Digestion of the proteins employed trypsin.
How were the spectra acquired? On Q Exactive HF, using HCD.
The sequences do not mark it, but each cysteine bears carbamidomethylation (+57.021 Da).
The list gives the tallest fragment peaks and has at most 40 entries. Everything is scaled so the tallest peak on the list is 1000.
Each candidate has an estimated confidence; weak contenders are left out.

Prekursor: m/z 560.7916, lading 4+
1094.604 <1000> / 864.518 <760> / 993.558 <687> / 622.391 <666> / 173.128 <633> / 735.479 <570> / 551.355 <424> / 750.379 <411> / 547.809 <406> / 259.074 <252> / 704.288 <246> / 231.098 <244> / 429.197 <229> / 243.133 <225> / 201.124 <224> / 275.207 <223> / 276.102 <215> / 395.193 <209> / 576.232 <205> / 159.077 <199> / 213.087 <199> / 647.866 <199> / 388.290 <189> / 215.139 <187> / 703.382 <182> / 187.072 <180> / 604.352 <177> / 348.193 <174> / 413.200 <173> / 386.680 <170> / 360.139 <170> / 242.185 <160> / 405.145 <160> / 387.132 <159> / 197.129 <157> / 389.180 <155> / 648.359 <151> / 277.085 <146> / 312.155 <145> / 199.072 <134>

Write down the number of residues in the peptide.
Its length is 19 residues.

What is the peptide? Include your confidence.
ADLEM[+15.9949]QIESLTEELAYLKK
Confidence in the match: confident
Alternative assignments: nothing close

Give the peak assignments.
275.207 y2; 388.290 y3; 551.355 y4; 622.391 y5; 735.479 y6; 864.518 y7; 993.558 y8; 1094.604 y9; 547.809 y9²⁺; 604.352 y10²⁺; 647.866 y11²⁺; 187.072 b2; 429.197 b4; 576.232 b5; 704.288 b6; 703.382 y12-H2O²⁺; 159.077 a2; 173.128 internal SL-CO; 197.129 internal LT-H2O; 201.124 internal SL; 213.087 internal TE-H2O; 215.139 internal LT; 231.098 internal TE; 242.185 internal LK; 243.133 internal LE; 259.074 internal EM[+15.9949]-H2O; 276.102 internal M[+15.9949]Q; 277.085 internal EM[+15.9949]; 348.193 internal LAY; 360.139 internal TEE; 387.132 internal EM[+15.9949]Q-H2O; 405.145 internal EM[+15.9949]Q

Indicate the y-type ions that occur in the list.
y2, y3, y4, y5, y6, y7, y8, y9, y10 and y11.

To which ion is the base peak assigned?
Peak at m/z 1094.604, assigned y9: the last 9 residues (TEELAYLKK), charge 1+.

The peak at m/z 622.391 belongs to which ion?
You are looking at y5 at m/z 622.391, which corresponds to the last 5 residues (AYLKK), charge 1+.

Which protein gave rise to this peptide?
Keratin, type I cytoskeletal 10 (KRT10, P13645), residues 267 to 285.